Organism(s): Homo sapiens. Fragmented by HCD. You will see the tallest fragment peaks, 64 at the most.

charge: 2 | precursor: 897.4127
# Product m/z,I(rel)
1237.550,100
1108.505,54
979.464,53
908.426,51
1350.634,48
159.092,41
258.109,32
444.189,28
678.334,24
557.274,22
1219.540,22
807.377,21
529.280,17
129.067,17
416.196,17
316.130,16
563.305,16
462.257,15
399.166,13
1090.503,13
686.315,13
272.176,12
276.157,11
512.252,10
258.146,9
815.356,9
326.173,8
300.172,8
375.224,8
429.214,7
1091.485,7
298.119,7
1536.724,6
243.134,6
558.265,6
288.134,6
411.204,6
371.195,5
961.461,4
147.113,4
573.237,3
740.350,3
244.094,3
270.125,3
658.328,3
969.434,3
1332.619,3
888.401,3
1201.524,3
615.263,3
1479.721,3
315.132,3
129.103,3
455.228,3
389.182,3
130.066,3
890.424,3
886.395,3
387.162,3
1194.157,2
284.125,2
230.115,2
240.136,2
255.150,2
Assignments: {"147.113": "y1", "276.157": "y2", "375.224": "y3", "462.257": "y4", "563.305": "y5", "678.334": "y6", "807.377": "y7", "908.426": "y8", "979.464": "y9", "1108.505": "y10", "1237.550": "y11", "1350.634": "y12", "1536.724": "y13", "129.067": "b2", "258.109": "b3", "444.189": "b4", "557.274": "b5", "686.315": "b6", "815.356": "b7", "886.395": "b8", "129.103": "y1-H2O", "258.146": "y2-H2O", "1090.503": "y10-H2O", "1091.485": "y10-NH3", "1219.540": "y11-H2O", "1332.619": "y12-H2O", "969.434": "b9-H2O", "230.115": "a3", "416.196": "a4", "529.280": "a5", "888.401": "precursor-H2O++", "243.134": "int(LE)", "272.176": "int(WL-CO)", "288.134": "int(EW-CO)", "298.119": "int(EW-H2O)", "300.172": "int(WL)", "316.130": "int(EW)", "411.204": "int(EWL-H2O)", "429.214": "int(EWL)", "159.092": "Imm-W"}
Possible identities: {"GAEWLEEATEDTSVEK": 0.99}
Modified residues: none
Precursor error: +5.9 ppm
Intensity explained: 88%
Backbone bonds with an ion: 14 of 15
Protein's organism: Homo sapiens
Precursor neutral mass: 1792.811 Da
Stretches of unproven order: G1-A2